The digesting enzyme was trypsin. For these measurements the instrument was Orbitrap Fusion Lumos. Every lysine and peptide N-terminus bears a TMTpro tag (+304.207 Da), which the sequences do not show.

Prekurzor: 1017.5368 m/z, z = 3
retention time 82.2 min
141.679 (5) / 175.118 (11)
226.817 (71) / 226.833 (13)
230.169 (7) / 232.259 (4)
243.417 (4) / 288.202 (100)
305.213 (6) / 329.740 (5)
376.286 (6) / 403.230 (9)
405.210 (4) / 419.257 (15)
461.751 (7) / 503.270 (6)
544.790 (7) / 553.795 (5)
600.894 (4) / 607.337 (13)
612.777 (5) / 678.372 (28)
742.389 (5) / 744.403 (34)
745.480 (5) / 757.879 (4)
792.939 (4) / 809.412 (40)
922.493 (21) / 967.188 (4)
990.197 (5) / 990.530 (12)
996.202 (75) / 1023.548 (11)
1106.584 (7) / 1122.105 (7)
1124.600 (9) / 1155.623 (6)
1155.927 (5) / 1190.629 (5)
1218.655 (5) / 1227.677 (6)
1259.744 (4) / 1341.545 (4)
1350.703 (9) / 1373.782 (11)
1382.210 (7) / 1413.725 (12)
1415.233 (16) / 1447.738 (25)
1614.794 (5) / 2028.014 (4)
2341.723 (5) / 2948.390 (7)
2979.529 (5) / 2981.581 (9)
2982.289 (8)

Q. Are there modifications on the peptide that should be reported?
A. Affirmative: oxidation on M14.

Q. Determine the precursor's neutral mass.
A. 3049.589 Da, i.e. (m/z − 1.00728) × 3.

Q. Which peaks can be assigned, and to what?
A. y1 +R 175.118 | y2 +L 288.202 | y3 +D 403.230 | y6 +PIM 744.403 | b1 +N 419.257 | b3 +ST 607.337 | b4 +A 678.372 | b5 +M 809.412 | b6 +L 922.493 | b7 +T 1023.548 | b8 +T 1124.600 | b19^2 1382.210 | y8-CH4SO 1259.744 | y9-CH4SO 1373.782 | b8-H2O 1106.584 | prec-CH4SO^3 996.202 | tag ion 305.213

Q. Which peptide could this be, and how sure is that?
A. NSTAMLTTFNEVNM(ox)KPIMDLR
Posterior probability: 95%

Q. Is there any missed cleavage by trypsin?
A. It has none.

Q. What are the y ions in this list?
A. y1, y2, y3 and y6.

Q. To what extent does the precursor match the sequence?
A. The theoretical value, m/z 1017.5371, yields a relative error of -0.3 ppm.